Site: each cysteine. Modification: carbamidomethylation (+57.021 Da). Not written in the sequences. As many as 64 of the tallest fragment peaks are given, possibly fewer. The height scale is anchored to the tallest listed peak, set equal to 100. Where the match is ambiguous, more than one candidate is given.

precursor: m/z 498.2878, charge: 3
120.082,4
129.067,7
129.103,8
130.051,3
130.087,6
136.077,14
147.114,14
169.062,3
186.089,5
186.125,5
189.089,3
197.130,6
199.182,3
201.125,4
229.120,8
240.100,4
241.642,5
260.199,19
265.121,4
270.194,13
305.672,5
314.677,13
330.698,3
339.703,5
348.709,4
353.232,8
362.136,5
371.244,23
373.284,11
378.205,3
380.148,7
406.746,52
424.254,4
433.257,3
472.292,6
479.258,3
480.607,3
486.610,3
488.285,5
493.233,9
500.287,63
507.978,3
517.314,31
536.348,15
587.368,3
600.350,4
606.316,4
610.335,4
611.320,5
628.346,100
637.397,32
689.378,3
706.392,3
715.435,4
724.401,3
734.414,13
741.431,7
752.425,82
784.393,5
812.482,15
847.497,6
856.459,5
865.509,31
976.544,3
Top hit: RLTEQLDTYILK
Probability: 99%
Mods: none
Monoisotopic mass: 1491.8297 Da
Intensity explained: 76%
From protein: Kelch-like protein 22 (KLHL22, Q53GT1)
Location: 166-177
Protein's organism: Homo sapiens
Assigned peaks:
120.082,4 ?
129.067,7 ?
129.103,8 y1-H2O
130.051,3 ?
130.087,6 y1-NH3
136.077,14 imm(Y)
147.114,14 y1
169.062,3 ?
186.089,5 ?
186.125,5 b3^2
189.089,3 ?
197.130,6 ?
199.182,3 ?
201.125,4 int LD-CO
229.120,8 int LD
240.100,4 ?
241.642,5 b4-H2O^2
260.199,19 y2
265.121,4 int TY
270.194,13 b2
305.672,5 b5-H2O^2
314.677,13 b5^2
330.698,3 ?
339.703,5 ?
348.709,4 ?
353.232,8 b3-H2O
362.136,5 int DTY-H2O
371.244,23 b3
373.284,11 y3
378.205,3 int TYI
380.148,7 int DTY
406.746,52 ?
424.254,4 y7-H2O^2
433.257,3 y7^2
472.292,6 a4
479.258,3 b8^2
480.607,3 ?
486.610,3 ?
488.285,5 y8-H2O^2
493.233,9 int LDTY
500.287,63 b4
507.978,3 ?
517.314,31 ?
536.348,15 y4
587.368,3 ?
600.350,4 a5
606.316,4 ?
610.335,4 b5-H2O
611.320,5 b5-NH3
628.346,100 b5
637.397,32 y5
689.378,3 ?
706.392,3 ?
715.435,4 ?
724.401,3 b6-NH3
734.414,13 y6-H2O
741.431,7 b6
752.425,82 y6
784.393,5 ?
812.482,15 ?
847.497,6 y7-H2O
856.459,5 b7
865.509,31 y7
976.544,3 y8-NH3

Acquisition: Taxon: Homo sapiens. The spectra were recorded with HCD fragmentation.